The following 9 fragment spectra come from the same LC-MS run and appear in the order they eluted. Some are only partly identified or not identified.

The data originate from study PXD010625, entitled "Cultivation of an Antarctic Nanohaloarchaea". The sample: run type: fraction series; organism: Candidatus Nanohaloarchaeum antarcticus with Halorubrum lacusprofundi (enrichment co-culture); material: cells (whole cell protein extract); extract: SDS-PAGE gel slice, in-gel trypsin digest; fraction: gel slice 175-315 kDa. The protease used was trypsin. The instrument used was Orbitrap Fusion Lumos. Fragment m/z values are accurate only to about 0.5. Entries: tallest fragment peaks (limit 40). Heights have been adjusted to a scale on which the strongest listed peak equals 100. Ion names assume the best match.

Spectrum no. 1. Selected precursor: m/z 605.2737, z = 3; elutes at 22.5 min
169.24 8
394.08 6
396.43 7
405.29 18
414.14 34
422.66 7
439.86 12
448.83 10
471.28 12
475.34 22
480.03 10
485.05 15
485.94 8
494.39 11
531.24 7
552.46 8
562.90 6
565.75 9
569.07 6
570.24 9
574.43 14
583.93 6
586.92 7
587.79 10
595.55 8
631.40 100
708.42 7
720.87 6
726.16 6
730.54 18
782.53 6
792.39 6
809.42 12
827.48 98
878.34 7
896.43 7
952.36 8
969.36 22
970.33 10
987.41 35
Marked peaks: 631.40 y6, 827.48 y8, 987.41 b7, 414.14 y8²⁺ or b6²⁺, 969.36 b7-H2O, 475.34 y4, 730.54 y7, 405.29 y8-H2O²⁺ or b6-H2O²⁺, 574.43 y5, 809.42 b6-H2O, 494.39 b7²⁺ or y9²⁺, 970.33 b7-H2O+i, 708.42 b5-H2O, 562.90 y14³⁺
Top hit: QC(+57.02)H(+57.02)ENTC(+57.02)PVGVATQR
Conf.: 30%
Not ruled out: (+57.02)-QC(+57.02)HENTC(+57.02)PVGVATQR [30%]; QC(+57.02)HE(+57.02)NTC(+57.02)PVGVATQR [15%]

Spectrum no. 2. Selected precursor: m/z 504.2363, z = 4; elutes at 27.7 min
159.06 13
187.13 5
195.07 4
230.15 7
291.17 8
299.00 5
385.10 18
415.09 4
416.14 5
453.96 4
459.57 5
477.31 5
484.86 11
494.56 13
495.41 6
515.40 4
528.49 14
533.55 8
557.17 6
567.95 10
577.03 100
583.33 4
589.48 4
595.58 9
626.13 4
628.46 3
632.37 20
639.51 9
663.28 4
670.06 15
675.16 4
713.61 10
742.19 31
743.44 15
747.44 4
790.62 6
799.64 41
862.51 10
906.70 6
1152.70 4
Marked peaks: 577.03 y10²⁺, 799.64 y14²⁺, 742.19 y13²⁺, 632.37 y17-H2O³⁺ or y17-NH3³⁺, 385.10 y10³⁺, 670.06 y11²⁺, 528.49 y9²⁺, 159.06 Imm-W, 713.61 y12²⁺, 567.95 y10-H2O²⁺, 595.58 y16³⁺, 291.17 y3, 533.55 y14³⁺, 230.15 b2, 790.62 y14-H2O²⁺, 557.17 y15³⁺, 187.13 y2-NH3, 477.31 y5, 416.14 b4, 675.16 b7, 663.28 y6, 1152.70 y10
Top hit: TQDADGSWPHRVWADSGK as its M+1 isotope
Conf.: 99%
Modifications: none

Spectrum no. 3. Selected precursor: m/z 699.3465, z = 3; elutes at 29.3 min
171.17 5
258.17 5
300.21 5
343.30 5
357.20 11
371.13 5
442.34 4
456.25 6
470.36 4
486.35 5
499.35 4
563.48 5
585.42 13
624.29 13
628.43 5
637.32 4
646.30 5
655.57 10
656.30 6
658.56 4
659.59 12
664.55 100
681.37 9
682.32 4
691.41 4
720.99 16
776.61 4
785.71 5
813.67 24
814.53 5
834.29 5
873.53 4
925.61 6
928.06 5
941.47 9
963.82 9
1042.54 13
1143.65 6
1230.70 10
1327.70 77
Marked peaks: 664.55 y11²⁺, 1327.70 y11, 813.67 y14²⁺ or y6, 720.99 y12²⁺, 585.42 y4, 1042.54 y8, 357.20 b4, 1230.70 y10, 655.57 y11-H2O²⁺, 941.47 y7, 963.82 y17²⁺, 1143.65 y9, 456.25 y3, 656.30 b7, 171.17 b2, 563.48 y9-H2O²⁺, 785.71 y13²⁺, 628.43 a7, 928.06 y16²⁺, 442.34 a5, 470.36 b5, 499.35 a6, 776.61 y13-H2O²⁺
Top hit: VAADIGEIPSTTQIDEH(+57.02)SR
Conf.: 70%

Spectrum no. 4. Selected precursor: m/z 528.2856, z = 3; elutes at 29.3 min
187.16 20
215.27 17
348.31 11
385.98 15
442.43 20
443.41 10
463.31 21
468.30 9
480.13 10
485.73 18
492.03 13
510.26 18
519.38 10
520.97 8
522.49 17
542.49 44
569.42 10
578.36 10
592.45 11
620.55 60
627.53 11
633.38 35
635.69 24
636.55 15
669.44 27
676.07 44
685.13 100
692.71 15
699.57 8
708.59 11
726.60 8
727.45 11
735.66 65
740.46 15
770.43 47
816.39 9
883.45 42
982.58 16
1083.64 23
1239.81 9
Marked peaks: 685.13 y14²⁺, 735.66 y15²⁺, 620.55 y13²⁺, 770.43 y8, 542.49 y11²⁺, 676.07 y14-H2O²⁺, 883.45 y9, 633.38 y7, 1083.64 y11, 463.31 y5, 187.16 a2 or y2-NH3, 442.43 y9²⁺, 215.27 b2, 522.49 p-H2O³⁺, 982.58 y10, 385.98 y8²⁺, 492.03 y10²⁺, 348.31 y4, 1239.81 y13, 726.60 y15-H2O²⁺
Top hit: LTEGVTVIHGLN(+0.98)GSGK
Conf.: 98%
Modifications: deamidation on N12

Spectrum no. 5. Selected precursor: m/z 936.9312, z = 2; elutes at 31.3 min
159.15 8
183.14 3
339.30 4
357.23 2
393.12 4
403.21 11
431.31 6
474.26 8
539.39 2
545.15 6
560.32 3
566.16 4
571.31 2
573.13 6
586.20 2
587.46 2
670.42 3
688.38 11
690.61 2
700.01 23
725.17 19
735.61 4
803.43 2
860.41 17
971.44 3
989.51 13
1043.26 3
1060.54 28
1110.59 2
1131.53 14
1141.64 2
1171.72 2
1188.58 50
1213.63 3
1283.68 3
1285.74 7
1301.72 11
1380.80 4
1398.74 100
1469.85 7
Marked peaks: 1398.74 y14, 1188.58 y12, 700.01 y14²⁺, 1131.53 y11, 1301.72 y13, 403.21 b3, 159.15 Imm-W, 474.26 b4, 1469.85 y15, 1380.80 y14-H2O, 735.61 y15²⁺, 1283.68 y13-H2O, 357.23 y3-NH3, 571.31 b5, 1141.64 a12
Top hit: TDWAPLGGAEGNEEAAQR as its M+1 isotope
Conf.: 90%
Modifications: none

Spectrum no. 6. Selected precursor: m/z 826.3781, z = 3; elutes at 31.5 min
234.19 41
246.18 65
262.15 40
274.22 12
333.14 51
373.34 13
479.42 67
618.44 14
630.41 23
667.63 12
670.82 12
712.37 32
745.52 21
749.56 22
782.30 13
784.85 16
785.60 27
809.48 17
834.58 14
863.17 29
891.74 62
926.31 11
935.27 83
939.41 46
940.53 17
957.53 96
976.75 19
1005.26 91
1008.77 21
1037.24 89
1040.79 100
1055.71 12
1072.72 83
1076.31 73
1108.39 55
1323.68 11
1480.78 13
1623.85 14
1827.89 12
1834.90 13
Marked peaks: 957.53 y8, 1037.24 y19²⁺, 1072.72 y20²⁺, 935.27 y17²⁺, 479.42 y8²⁺, 246.18 y2, 891.74 y16²⁺, 1108.39 y21²⁺, 333.14 b3, 234.19 a2, 262.15 b2, 863.17 y15²⁺, 630.41 y5, 749.56 y12²⁺, 745.52 y6, 1008.77 y18²⁺, 784.85 y13²⁺, 834.58 y14²⁺, 618.44 y10²⁺, 373.34 y6²⁺, 1480.78 y12-NH3, 667.63 y11²⁺, 926.31 y17-H2O²⁺ or y17-NH3²⁺
Top hit: NFAAGM(+15.99)SGGVAYVYDPDDRLDAR as its M+1 isotope
Conf.: 99%
Modifications: oxidation on M6

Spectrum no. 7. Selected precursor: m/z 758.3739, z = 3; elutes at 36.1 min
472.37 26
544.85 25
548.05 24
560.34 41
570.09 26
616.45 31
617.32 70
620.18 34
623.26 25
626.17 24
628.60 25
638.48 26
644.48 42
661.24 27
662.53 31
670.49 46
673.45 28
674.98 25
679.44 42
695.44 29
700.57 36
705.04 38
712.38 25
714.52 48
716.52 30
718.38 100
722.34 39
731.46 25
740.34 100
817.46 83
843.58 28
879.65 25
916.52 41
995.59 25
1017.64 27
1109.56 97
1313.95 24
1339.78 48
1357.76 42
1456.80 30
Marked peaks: 718.38 y8, 1109.56 b9, 817.46 y9, 617.32 y7, 670.49 b11-H2O²⁺, 1357.76 b11, 679.44 b11²⁺, 916.52 y10, 560.34 y6, 1456.80 b12, 716.52 b6, 1017.64 y11, 472.37 b4, 879.65 b7
Top hit: TTRIPFYDDFTVVTGPN(+0.98)GSGK
Conf.: 90%
Modifications: deamidation on N17

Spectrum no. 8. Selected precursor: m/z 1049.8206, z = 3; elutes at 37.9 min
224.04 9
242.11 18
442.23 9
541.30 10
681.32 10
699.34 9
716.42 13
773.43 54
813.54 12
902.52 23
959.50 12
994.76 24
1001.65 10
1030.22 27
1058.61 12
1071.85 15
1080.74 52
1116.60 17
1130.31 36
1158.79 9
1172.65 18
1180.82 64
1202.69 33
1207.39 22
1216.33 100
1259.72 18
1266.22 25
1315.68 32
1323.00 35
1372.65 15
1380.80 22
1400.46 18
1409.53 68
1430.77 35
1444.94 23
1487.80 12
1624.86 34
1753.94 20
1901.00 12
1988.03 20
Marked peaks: 1216.33 y23²⁺, 1409.53 y27²⁺, 1180.82 y22²⁺, 773.43 y8, 1080.74 y20²⁺, 1130.31 y21²⁺, 1323.00 y25²⁺, 1624.86 y15, 1030.22 y19²⁺, 994.76 y18²⁺, 1444.94 y28²⁺, 1380.80 y26²⁺, 1988.03 y18, 1753.94 y16, 242.11 b3-H2O, 1172.65 y11, 1400.46 y27-H2O²⁺, 1259.72 y12, 1372.65 y13, 716.42 y7, 1487.80 y14, 959.50 y9, 1058.61 y10, 1901.00 y17, 699.34 b8-H2O
Top hit: GTTAGDDVATVTASFEHDLSNVE(+57.02)GPAGTTNR
Conf.: 45%
Not ruled out: GTTAGDDVATVTASFEH(+57.02)DLSNVEGPAGTTNR [15%]; GTTAGDDVATVTASFEHD(+57.02)LSNVEGPAGTTNR [10%]

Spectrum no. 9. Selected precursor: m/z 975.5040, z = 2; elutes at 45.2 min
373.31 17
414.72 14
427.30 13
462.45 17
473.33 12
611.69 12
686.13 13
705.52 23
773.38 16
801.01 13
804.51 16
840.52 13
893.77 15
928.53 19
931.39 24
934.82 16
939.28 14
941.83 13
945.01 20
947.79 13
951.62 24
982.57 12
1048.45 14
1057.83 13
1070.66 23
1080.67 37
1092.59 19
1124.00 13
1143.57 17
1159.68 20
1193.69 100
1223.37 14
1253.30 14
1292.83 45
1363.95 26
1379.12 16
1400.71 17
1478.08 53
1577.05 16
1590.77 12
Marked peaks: 1193.69 y10, 1478.08 y13, 1292.83 y11, 1080.67 y9, 1363.95 y12, 951.62 y8, 705.52 y6, 373.31 b4, 804.51 y7, 1577.05 y14
Top hit: VSDAVNAVIEFVTQDVSR as its M+1 isotope
Conf.: 99%
Modifications: none